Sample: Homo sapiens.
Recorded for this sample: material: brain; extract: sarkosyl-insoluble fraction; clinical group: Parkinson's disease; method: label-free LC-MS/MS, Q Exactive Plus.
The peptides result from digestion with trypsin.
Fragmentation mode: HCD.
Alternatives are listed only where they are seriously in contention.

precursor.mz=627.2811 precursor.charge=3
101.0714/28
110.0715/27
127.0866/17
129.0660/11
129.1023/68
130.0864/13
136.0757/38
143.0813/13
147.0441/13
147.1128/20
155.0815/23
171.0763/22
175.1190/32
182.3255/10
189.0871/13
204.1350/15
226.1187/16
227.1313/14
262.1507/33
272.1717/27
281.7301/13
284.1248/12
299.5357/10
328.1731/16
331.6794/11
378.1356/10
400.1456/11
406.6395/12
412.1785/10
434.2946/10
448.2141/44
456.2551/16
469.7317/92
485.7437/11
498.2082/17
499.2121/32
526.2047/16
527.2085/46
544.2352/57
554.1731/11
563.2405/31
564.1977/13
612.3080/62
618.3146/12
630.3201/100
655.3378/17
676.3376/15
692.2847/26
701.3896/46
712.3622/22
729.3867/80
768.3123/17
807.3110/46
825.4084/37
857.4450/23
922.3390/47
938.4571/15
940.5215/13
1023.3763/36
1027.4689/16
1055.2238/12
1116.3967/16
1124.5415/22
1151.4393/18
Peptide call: RIADSSVQTDDEDGESR (99%)
Calculated mass: 1878.8191 Da; Intensity explained: 43%; Bond coverage: 11 of 16; Protein match: Protein bassoon (BSN, Q9UPA5); Residues: 2579-2595; Neutral mass: 1878.821 Da; Order not shown by the fragments: R1-D4, G14-E15
Labelled peaks:
mz,ion
101.07,imm. Q
127.09,b2-NH3++
175.12,y1
262.15,y2
448.21,y4
456.26,b4
563.24,y5
612.31,b6-H2O
630.32,b6
692.28,y6
701.39,a7
712.36,b7-NH3
729.39,b7
807.31,y7
857.45,b8
922.34,y8
1023.38,y9
1151.44,y10